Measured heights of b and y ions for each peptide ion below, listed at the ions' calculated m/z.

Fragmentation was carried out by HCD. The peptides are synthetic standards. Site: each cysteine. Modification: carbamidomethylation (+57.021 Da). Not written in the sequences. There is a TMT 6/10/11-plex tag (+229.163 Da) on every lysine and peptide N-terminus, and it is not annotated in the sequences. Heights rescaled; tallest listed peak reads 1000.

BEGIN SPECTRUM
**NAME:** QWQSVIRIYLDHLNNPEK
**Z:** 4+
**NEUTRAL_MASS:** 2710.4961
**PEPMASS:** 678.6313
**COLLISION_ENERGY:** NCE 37
n	mz	int	label
1	301.689	131	y3++
2	358.229	48	b1
3	376.276	250	y1
4	505.318	119	y2
5	544.308	24	b2
6	564.330	24	b7++
7	580.991	83	y12+++
8	590.328	179	b12+++
9	602.371	571	y3
10	618.686	12	y13+++
11	620.872	24	b8++
12	628.023	12	b13+++
13	651.709	12	y14+++
14	666.037	95	b14+++
15	702.404	60	b9++
16	704.051	60	b15+++
17	716.414	131	y4
18	758.945	60	b10++
19	816.459	1000	b11++
20	830.457	143	y5
21	858.467	24	b5
22	870.983	36	y12++
23	884.988	179	b12++
24	941.530	36	b13++
25	943.541	24	y6
26	998.552	48	b14++
27	1055.573	24	b15++
END SPECTRUM

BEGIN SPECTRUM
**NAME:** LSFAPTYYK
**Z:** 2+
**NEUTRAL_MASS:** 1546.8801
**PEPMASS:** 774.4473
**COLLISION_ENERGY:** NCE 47
n	mz	int	label
1	343.254	650	b1
2	376.276	530	y1
3	430.286	1000	b2
4	539.339	270	y2
5	577.355	450	b3
6	648.392	180	b4
7	702.402	110	y3
8	803.450	50	y4
9	846.492	30	b6
10	900.503	90	y5
END SPECTRUM

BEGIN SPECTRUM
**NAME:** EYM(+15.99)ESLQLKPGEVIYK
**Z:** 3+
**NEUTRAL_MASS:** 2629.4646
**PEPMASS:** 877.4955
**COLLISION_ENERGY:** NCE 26
n	mz	int	label
1	359.213	70	b1
2	376.276	150	y1
3	517.808	30	y7++
4	539.339	90	y2
5	652.423	60	y3
6	696.437	170	y8++
7	751.492	70	y4
8	752.979	70	y9++
9	798.939	1000	b9++
10	817.008	80	y10++
11	847.465	60	b10++
12	917.066	100	y12++
13	940.497	120	b12++
14	981.587	40	y13++
15	990.032	100	b13++
16	998.470	40	b6
17	1034.608	630	y7
18	1046.574	80	b14++
19	1128.105	60	b15++
20	1136.637	60	y15++
21	1596.871	60	b9
END SPECTRUM

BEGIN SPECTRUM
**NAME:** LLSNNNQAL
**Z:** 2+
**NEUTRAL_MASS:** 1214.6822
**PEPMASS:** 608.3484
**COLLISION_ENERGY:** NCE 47
n	mz	int	label
1	132.102	120	y1
2	203.139	40	y2
3	343.254	1000	b1
4	456.338	740	b2
5	543.370	370	b3
6	657.413	340	b4
7	771.456	180	b5
8	885.499	40	b6
END SPECTRUM

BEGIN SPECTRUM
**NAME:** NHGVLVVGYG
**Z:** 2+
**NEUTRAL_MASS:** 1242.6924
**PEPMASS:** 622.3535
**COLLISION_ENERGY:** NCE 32
n	mz	int	label
1	239.103	90	y2
2	296.124	40	y3
3	344.213	10	b1
4	375.727	1000	b5++
5	395.193	30	y4
6	425.261	330	b6++
7	474.795	60	b7++
8	481.272	30	b2
9	503.306	90	b8++
10	538.294	70	b3
11	637.362	230	b4
12	750.446	260	b5
13	849.514	230	b6
14	948.583	60	b7
15	1005.604	110	b8
END SPECTRUM

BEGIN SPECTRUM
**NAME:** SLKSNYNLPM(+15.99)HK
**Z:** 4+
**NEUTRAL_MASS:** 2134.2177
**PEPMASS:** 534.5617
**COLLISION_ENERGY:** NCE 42
n	mz	int	label
1	257.171	230	y2++
2	317.202	30	b1
3	330.689	40	y3++
4	376.276	450	y1
5	379.215	60	y4++
6	394.276	130	b3++
7	430.286	30	b2
8	437.792	100	b4++
9	494.813	660	b5++
10	513.335	400	y2
11	576.345	400	b6++
12	633.366	1000	b7++
13	660.370	80	y3
14	689.908	170	b8++
15	738.435	10	b9++
16	757.423	40	y4
END SPECTRUM

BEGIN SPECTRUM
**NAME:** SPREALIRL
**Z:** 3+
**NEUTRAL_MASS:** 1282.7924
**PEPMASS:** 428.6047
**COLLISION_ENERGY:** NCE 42
n	mz	int	label
1	132.102	50	y1
2	285.682	240	b3++
3	288.203	330	y2
4	317.202	1000	b1
5	350.203	230	b4++
6	385.722	480	b5++
7	401.287	480	y3
8	414.255	20	b2
9	442.264	490	b6++
10	484.306	90	y8++
11	498.806	150	b7++
12	514.371	180	y4
13	585.408	180	y5
14	699.399	40	b4
15	714.451	120	y6
16	770.436	30	b5
17	883.520	50	b6
END SPECTRUM

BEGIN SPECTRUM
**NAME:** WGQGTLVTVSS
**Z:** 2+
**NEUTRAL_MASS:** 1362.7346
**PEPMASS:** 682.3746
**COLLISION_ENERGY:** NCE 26
n	mz	int	label
1	193.082	238	y2
2	292.150	50	y3
3	393.198	88	y4
4	601.330	100	b3
5	658.351	62	b4
6	759.399	650	b5
7	872.483	1000	b6
8	971.551	837	b7
9	1072.599	462	b8
10	1171.667	150	b9
END SPECTRUM

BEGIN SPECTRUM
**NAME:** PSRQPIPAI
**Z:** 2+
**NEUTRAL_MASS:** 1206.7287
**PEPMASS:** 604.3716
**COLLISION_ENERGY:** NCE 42
n	mz	int	label
1	132.102	63	y1
2	203.139	215	y2
3	300.192	835	y3
4	349.711	607	b4++
5	397.748	127	y7++
6	398.237	1000	b5++
7	413.276	38	y4
8	414.255	89	b2
9	454.779	646	b6++
10	503.306	253	b7++
11	510.329	38	y5
12	538.824	165	b8++
13	570.356	481	b3
14	638.387	76	y6
15	698.415	127	b4
16	794.488	38	y7
17	795.467	139	b5
18	908.552	228	b6
END SPECTRUM